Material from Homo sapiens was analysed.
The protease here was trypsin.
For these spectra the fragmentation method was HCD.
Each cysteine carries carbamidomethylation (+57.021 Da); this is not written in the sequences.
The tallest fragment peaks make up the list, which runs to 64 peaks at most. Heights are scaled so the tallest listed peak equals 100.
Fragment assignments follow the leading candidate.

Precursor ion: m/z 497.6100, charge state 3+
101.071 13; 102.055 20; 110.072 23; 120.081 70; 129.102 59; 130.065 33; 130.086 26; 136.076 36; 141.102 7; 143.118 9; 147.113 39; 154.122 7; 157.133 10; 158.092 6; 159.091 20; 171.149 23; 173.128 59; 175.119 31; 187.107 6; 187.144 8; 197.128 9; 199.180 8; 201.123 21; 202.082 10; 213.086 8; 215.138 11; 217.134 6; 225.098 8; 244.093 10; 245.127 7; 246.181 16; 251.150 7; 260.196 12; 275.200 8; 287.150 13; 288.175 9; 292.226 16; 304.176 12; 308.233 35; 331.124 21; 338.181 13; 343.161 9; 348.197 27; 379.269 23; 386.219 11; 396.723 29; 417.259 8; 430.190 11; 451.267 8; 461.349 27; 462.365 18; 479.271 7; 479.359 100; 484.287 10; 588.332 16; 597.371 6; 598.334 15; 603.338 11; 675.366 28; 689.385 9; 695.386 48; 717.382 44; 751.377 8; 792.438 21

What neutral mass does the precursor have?
The expression (m/z − 1.00728) × 3 evaluates to 1489.808 Da.

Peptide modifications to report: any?
No, nothing to report.

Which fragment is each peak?
147.113 -> y1, 246.181 -> y2, 173.128 -> y3++, 588.332 -> y5, 675.366 -> y6, 304.176 -> b2, 417.259 -> b3, 603.338 -> b4, 717.382 -> b5, 129.102 -> y1-H2O, 130.086 -> y1-NH3, 287.150 -> b2-NH3, 689.385 -> a5, 331.124 -> int(SNE), 343.161 -> int(NEV), 430.190 -> int(VSNE), 102.055 -> immonium E, 120.081 -> immonium F, 159.091 -> immonium W

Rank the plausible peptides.
* FRLWNVSNEVVK	99%

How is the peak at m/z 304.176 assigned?
m/z 304.176 is identified as b2, representing the first 2 residues (FR), charge 1+.

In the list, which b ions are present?
b2, b3, b4 and b5.